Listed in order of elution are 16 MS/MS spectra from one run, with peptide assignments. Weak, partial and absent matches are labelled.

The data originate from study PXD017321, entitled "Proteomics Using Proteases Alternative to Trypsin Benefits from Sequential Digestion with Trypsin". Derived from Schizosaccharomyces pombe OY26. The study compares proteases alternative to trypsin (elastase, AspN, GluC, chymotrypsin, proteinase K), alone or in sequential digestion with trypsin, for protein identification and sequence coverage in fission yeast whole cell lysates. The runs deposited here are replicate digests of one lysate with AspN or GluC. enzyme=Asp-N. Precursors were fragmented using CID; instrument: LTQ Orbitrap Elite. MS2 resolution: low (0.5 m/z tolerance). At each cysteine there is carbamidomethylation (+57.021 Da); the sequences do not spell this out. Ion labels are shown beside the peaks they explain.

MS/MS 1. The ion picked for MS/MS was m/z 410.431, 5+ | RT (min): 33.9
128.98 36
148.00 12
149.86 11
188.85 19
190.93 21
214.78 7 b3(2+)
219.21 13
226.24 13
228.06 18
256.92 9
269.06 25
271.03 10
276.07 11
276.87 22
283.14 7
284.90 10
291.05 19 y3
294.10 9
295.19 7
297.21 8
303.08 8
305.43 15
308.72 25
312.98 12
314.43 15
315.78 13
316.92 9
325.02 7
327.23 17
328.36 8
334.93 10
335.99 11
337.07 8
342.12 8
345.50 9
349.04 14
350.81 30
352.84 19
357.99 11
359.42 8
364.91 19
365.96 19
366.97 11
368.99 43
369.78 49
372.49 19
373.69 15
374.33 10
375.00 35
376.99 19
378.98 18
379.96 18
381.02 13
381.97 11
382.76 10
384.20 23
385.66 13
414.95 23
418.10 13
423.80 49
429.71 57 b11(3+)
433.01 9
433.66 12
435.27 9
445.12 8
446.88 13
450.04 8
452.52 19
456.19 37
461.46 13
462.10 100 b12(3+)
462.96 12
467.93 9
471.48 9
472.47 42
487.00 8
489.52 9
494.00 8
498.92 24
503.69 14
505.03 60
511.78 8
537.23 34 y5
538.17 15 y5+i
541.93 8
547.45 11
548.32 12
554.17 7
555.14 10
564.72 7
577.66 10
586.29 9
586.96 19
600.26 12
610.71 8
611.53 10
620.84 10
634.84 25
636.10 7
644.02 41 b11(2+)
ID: DRRSGKKIEESPKFVKSG
Match confidence: very strong

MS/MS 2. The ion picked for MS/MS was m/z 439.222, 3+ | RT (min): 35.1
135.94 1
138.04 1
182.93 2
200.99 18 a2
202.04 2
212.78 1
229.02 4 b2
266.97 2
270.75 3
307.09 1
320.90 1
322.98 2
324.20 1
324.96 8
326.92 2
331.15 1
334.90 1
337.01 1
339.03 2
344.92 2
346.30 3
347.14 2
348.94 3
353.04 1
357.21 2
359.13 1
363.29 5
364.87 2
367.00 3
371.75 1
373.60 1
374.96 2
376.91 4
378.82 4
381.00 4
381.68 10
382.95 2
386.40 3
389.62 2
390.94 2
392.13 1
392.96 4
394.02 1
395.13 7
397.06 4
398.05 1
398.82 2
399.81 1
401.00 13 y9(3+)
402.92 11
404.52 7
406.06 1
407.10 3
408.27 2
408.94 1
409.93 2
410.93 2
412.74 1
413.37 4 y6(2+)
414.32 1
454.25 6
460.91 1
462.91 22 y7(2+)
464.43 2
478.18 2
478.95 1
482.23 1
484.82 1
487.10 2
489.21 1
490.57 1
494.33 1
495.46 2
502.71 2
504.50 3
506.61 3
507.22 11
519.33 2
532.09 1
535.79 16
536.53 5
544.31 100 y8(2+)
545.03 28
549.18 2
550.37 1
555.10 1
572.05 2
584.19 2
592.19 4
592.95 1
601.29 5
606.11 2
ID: DLYVRENRHN
Match confidence: very strong

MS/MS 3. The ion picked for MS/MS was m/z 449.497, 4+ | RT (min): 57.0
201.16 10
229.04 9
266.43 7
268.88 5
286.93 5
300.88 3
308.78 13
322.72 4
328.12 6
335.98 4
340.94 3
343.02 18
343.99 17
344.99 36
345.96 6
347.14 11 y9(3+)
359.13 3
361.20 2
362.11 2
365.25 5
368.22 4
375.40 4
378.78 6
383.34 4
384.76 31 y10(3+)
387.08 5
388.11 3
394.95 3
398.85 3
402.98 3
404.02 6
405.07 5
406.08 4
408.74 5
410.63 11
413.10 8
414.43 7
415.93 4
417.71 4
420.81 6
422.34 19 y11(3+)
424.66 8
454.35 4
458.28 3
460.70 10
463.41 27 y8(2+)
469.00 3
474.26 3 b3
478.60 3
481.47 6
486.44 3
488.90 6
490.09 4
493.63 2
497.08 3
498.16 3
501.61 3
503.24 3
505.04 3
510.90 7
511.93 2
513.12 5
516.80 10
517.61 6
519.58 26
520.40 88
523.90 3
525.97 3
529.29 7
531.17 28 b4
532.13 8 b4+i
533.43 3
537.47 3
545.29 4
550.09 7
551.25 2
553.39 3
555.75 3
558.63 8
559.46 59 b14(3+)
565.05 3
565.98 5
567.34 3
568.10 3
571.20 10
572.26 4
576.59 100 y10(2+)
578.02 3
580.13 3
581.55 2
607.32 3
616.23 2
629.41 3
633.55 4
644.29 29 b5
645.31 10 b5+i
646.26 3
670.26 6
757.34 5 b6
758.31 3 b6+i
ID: (+42.01)-DRCGLLLERHAKIAT
Match confidence: very strong

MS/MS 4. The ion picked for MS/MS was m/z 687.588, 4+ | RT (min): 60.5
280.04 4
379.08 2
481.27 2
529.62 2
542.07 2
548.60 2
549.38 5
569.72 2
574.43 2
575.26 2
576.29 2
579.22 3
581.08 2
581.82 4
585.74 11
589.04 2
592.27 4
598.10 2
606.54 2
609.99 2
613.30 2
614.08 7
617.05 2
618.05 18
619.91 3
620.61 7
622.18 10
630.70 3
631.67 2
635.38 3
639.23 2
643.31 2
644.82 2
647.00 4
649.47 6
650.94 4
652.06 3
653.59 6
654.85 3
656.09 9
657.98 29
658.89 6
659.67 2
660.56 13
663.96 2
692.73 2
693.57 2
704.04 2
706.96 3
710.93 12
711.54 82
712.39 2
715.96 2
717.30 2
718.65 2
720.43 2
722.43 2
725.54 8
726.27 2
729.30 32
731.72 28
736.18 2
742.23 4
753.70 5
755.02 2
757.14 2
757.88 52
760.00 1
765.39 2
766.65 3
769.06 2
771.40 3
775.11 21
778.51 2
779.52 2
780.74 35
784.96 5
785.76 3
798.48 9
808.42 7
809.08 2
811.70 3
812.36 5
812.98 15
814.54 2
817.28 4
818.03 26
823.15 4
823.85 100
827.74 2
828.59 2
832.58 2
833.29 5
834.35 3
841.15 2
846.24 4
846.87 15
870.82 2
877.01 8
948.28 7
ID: none found

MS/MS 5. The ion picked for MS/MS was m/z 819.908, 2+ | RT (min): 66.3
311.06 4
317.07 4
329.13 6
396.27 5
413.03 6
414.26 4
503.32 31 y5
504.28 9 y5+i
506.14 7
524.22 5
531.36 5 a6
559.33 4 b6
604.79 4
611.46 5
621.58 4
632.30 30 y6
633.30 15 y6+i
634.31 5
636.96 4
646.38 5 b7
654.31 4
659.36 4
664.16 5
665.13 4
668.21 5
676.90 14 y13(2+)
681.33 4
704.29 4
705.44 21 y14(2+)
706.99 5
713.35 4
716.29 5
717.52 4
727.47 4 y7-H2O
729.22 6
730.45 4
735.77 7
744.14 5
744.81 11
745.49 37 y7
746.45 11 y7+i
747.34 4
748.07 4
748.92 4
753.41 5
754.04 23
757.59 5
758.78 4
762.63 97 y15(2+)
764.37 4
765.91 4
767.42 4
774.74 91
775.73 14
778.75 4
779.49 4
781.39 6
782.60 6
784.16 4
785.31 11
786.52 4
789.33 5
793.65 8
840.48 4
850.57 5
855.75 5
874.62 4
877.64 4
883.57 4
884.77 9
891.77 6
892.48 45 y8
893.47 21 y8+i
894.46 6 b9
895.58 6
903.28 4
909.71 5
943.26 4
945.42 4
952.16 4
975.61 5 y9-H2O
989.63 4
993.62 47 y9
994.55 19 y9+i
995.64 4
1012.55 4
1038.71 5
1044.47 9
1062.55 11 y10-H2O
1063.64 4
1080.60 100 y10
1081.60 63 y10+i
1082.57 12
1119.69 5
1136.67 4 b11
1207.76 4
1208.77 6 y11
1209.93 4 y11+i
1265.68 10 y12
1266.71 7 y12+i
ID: DNGSGKSTFLESVAAR
Match confidence: very strong

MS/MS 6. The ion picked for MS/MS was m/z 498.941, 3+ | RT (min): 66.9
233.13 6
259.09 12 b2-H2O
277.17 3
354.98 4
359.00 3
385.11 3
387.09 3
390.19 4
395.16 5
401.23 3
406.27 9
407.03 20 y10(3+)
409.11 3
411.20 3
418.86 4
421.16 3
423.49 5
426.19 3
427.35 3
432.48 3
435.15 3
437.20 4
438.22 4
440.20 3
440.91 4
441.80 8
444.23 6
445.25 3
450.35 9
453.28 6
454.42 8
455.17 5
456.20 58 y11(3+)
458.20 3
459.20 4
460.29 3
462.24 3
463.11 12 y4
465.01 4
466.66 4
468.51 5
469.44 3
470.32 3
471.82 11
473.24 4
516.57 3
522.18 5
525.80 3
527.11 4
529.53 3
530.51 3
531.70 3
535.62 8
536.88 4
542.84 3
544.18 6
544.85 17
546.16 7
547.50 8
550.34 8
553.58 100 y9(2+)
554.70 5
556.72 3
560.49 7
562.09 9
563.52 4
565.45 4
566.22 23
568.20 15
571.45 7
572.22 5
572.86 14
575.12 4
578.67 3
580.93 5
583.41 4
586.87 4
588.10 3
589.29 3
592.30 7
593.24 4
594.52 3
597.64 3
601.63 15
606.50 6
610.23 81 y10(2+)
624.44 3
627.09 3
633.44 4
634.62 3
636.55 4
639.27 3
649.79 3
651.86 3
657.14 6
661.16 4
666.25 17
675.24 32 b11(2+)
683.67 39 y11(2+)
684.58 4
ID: (+42.01)-SFLFNKRPKSTQ
Match confidence: strong

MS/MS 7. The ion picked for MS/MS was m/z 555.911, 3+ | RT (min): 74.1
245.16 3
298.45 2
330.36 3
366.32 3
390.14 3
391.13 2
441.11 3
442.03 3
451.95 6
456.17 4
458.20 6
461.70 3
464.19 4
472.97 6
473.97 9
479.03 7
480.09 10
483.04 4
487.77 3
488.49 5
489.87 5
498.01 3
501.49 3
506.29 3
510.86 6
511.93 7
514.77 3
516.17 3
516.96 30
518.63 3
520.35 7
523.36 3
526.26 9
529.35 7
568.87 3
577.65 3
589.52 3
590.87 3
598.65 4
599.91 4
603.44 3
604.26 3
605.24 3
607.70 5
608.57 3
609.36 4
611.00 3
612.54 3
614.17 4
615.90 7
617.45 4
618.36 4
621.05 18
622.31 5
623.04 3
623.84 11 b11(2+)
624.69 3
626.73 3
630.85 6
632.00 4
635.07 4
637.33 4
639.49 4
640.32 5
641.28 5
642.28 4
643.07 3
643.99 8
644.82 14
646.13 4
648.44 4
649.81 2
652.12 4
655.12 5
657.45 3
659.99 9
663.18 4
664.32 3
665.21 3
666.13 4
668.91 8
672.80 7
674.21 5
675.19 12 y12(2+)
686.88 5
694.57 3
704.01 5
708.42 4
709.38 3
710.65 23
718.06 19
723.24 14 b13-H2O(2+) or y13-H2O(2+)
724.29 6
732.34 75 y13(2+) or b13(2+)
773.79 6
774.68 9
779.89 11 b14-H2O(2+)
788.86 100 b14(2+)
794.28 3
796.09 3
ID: DSDPRTMVEQSCGIA
Match confidence: very strong

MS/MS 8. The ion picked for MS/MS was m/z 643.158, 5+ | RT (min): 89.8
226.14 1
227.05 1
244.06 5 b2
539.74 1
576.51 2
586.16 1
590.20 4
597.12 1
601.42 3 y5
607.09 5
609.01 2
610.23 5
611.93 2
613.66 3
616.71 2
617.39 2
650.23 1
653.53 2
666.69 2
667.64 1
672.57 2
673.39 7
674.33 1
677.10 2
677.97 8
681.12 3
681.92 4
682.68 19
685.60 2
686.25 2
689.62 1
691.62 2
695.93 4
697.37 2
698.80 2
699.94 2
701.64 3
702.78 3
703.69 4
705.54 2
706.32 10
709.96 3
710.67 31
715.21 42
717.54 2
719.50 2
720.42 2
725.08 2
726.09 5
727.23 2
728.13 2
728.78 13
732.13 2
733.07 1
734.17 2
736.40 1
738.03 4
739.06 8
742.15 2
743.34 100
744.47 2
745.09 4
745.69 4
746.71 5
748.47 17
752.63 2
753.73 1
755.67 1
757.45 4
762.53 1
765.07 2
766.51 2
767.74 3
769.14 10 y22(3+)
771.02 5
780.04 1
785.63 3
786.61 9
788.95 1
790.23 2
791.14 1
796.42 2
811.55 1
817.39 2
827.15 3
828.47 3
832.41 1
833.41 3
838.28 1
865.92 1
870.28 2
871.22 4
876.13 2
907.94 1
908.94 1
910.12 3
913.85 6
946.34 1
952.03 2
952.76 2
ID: DQIEFFKAGSALNLIREKAHSGVVNQKVI
Match confidence: strong

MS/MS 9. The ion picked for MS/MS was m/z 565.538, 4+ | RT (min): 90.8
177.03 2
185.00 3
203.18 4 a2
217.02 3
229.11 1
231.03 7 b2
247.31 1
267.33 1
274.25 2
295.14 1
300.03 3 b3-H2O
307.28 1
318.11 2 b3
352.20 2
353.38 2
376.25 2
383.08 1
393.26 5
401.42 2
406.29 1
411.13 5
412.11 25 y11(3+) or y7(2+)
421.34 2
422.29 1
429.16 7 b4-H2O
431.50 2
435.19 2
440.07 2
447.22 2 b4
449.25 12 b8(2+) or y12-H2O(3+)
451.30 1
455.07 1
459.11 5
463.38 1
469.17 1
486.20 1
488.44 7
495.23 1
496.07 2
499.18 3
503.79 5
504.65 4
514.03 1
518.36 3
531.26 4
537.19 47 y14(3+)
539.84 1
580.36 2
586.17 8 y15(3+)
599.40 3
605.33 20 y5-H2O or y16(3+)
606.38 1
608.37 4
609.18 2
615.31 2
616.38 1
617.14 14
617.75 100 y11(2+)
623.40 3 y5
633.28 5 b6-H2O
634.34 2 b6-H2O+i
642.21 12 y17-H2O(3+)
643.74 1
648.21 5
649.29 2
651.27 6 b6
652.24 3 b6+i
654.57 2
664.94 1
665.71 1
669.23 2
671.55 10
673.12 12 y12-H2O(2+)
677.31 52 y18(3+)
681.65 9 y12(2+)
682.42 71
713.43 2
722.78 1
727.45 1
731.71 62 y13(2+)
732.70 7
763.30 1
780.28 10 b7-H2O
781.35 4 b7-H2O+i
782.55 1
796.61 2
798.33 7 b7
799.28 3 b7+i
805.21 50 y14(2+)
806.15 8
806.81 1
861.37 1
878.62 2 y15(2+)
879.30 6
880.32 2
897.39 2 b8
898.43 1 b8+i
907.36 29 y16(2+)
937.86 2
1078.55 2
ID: DDSEGFFVEPTVLLSKNPKH
Match confidence: very strong

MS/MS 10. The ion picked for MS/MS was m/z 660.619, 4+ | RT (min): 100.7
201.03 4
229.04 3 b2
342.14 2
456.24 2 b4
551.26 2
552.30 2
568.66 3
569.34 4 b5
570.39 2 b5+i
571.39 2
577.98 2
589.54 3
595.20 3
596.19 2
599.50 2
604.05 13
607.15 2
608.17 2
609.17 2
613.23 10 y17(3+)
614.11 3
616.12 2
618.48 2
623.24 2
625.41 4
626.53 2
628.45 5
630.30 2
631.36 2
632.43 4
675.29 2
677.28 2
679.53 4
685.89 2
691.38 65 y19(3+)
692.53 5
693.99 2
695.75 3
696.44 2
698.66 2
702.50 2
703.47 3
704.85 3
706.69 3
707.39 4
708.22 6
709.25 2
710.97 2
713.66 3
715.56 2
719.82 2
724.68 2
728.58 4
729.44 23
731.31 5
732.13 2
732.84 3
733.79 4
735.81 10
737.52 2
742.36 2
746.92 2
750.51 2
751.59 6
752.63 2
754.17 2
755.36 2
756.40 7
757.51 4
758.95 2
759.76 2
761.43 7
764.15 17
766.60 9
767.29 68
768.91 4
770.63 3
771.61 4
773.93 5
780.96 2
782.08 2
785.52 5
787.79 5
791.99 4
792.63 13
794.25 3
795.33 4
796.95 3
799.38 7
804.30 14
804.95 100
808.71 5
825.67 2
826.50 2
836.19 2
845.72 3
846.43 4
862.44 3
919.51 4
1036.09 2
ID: DIINISFGEDAGIPNKGRVIELLR
Match confidence: strong

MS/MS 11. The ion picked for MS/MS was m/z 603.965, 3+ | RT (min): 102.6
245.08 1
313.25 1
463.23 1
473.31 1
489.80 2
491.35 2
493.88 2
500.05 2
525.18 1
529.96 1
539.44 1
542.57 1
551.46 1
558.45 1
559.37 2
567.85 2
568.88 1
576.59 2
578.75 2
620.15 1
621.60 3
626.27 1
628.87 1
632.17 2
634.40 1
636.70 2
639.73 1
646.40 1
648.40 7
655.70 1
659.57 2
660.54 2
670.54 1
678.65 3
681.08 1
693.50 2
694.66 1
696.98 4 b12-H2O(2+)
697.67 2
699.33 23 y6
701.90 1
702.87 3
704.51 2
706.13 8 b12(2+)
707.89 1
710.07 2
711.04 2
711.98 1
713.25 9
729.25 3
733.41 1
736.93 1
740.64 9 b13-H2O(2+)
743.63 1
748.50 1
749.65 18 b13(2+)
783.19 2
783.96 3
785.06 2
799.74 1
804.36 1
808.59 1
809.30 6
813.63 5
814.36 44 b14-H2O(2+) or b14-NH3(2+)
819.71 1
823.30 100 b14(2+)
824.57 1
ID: DEFLIARHELGESFF
Match confidence: strong

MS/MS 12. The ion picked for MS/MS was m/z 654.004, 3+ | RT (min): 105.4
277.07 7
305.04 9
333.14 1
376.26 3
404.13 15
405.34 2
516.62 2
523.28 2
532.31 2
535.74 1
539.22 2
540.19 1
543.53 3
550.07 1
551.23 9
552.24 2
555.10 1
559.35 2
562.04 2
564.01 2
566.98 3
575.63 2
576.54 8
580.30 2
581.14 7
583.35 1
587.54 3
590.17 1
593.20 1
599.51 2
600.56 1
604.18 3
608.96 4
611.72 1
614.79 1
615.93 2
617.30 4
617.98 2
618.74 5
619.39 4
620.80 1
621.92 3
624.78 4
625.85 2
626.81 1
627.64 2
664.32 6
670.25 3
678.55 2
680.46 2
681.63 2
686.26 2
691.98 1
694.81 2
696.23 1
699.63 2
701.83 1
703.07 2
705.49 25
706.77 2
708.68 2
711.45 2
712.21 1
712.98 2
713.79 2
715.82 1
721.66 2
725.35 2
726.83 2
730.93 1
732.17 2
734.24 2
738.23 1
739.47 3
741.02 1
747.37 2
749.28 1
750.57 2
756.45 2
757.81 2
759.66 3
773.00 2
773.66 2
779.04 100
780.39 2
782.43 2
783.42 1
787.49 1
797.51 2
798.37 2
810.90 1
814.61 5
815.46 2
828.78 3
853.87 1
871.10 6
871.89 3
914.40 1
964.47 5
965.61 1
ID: no confident match

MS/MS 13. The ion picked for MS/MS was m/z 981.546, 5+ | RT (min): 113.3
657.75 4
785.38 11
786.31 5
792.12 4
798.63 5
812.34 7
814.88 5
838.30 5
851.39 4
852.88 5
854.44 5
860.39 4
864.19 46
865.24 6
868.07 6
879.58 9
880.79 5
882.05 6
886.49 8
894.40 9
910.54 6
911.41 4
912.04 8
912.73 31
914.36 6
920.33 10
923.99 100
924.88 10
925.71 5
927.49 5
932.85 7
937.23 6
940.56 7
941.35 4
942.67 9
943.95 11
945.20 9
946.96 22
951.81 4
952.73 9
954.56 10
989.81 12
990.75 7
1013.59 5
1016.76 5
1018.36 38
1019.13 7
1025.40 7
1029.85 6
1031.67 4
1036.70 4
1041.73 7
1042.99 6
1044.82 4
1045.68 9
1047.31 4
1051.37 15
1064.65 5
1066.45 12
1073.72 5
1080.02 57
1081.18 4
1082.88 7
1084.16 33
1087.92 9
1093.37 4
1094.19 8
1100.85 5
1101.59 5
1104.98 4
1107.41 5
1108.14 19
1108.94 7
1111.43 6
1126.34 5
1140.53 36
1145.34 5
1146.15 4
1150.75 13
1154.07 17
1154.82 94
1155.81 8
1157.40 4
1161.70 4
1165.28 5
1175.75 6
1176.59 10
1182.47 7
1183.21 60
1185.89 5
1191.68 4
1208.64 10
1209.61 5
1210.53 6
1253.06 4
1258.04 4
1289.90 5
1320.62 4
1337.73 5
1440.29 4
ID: no confident match

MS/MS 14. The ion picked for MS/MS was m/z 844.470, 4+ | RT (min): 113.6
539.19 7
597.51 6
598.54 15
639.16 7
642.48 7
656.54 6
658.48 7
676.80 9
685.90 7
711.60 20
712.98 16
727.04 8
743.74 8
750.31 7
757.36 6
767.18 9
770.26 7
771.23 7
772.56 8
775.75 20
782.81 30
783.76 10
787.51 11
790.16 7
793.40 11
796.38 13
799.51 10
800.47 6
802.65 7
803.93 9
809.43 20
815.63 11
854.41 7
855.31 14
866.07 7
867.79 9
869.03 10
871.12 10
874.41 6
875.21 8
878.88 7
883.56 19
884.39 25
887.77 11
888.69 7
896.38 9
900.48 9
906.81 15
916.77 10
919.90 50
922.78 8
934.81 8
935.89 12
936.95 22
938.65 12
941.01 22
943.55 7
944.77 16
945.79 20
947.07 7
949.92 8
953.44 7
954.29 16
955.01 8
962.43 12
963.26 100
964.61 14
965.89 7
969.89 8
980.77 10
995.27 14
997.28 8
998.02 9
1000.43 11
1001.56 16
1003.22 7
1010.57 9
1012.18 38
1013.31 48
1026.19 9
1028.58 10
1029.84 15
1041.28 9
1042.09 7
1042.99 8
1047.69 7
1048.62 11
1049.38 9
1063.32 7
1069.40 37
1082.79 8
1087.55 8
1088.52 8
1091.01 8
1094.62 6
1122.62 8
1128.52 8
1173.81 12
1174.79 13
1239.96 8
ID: not identified

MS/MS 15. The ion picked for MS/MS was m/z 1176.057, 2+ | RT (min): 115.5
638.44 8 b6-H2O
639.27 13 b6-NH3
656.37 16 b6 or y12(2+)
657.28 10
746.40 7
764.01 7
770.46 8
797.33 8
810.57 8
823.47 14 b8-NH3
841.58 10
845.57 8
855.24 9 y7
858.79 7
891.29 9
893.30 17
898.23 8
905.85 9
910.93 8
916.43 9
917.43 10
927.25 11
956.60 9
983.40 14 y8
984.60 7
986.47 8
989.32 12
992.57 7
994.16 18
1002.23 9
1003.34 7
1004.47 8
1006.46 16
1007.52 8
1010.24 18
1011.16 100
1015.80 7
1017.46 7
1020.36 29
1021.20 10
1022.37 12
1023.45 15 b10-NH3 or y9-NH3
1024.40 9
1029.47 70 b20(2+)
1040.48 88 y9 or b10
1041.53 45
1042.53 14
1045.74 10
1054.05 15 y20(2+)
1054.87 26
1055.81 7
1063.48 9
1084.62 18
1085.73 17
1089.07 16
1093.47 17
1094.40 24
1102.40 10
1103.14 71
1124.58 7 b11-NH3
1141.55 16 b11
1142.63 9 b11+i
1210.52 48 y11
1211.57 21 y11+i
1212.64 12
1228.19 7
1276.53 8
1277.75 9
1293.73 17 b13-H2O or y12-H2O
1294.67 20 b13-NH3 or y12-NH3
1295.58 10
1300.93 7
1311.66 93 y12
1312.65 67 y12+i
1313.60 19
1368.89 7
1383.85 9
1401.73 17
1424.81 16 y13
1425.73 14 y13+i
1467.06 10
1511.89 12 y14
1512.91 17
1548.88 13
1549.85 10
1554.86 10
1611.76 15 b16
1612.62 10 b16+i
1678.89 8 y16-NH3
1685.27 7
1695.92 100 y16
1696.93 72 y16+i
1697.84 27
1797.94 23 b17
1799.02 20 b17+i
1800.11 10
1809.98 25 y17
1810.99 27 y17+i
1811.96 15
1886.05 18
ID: DESPINPSSITGLGKDWSTAFE
Match confidence: very strong

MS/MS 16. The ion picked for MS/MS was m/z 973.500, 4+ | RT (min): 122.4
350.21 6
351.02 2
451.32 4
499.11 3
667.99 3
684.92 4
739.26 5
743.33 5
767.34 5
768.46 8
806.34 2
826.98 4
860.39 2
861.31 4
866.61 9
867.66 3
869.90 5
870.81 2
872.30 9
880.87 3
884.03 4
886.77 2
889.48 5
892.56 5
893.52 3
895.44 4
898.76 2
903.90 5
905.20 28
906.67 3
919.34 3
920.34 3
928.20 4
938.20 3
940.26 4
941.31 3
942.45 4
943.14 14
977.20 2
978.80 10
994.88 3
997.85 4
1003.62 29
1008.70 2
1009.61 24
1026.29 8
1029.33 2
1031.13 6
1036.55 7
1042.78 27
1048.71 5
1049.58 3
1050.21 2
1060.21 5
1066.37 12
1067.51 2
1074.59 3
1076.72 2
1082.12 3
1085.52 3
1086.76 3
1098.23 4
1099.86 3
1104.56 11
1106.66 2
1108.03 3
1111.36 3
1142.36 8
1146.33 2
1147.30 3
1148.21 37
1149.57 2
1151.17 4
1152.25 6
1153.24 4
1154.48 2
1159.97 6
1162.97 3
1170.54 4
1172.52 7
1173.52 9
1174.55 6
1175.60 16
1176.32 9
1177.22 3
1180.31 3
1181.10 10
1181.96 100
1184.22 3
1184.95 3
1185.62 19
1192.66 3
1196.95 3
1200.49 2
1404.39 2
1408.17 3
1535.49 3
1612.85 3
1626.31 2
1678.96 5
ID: no reliable match